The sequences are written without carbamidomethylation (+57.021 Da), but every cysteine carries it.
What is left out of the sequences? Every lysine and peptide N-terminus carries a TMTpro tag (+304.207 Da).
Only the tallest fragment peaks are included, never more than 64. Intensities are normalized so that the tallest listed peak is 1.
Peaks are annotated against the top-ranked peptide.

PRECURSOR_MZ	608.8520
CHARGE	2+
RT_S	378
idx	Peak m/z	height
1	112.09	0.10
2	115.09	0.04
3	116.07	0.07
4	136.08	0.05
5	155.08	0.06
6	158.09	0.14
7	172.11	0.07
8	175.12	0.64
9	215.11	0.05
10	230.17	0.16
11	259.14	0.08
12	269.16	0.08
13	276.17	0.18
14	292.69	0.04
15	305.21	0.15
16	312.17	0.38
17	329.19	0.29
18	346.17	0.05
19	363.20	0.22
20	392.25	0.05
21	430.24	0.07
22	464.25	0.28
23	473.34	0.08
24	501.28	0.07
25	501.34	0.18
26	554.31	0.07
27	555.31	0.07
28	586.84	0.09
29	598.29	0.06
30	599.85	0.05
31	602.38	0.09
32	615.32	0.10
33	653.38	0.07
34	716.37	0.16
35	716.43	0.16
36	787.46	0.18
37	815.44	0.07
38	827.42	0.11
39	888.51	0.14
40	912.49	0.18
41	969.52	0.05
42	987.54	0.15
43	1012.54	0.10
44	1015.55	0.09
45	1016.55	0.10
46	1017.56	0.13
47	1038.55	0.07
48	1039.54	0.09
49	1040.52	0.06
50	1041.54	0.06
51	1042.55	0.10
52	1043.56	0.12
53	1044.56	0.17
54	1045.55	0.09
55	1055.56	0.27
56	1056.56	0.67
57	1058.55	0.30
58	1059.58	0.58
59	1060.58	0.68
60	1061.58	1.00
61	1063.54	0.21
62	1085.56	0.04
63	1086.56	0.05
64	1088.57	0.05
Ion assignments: {"175.12": "y_1 +R", "329.19": "y_3 +PG", "430.24": "y_4 +T", "501.28": "y_5 +A", "615.32": "y_6 +N", "716.37": "y_7 +T", "815.44": "y_8 +V", "501.34": "b_2 +PV", "602.38": "b_3 +T", "716.43": "b_4 +N", "787.46": "b_5 +A", "888.51": "b_6 +T", "158.09": "y_1-NH3", "215.11": "y_2-NH3", "312.17": "y_3-NH3", "598.29": "y_6-NH3", "473.34": "a_2", "599.85": "p-H2O^2", "112.09": "immonium R-NH3", "305.21": "tag ion"}
Putative IDs: {"PVTNATPGR": "99%"}
Modified residues: only the fixed ones; Molecular formula: C46[13C]7H90N14[15N]2O16; Monoisotopic mass: 1215.6896 Da; Mass error: -0.1 ppm; Bonds covered: 7 of 8; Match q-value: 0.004; Observed mass: 1215.689 Da

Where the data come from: Material from Mus musculus was analysed. The study profiles the proteome and phosphoproteome of murine hematopoietic progenitor cells carrying different Csnk1a1 genotypes: wild type, heterozygous floxed, Cre-excised haploinsufficient (modelling del(5q) MDS) and the E98V point mutant. All genotypes were multiplexed with TMTpro 16-plex labelling, and the pooled peptides were high-pH fractionated, with phosphopeptides enriched for the phosphoproteome. Experimental condition: material: hematopoietic progenitor cells; extract: total proteome; mixed genotypes: Csnk1a1 wild type, heterozygous floxed, haploinsufficient, E98V mutant; fraction: 28. Digested with trypsin. Instrument: Orbitrap Exploris 480, HCD.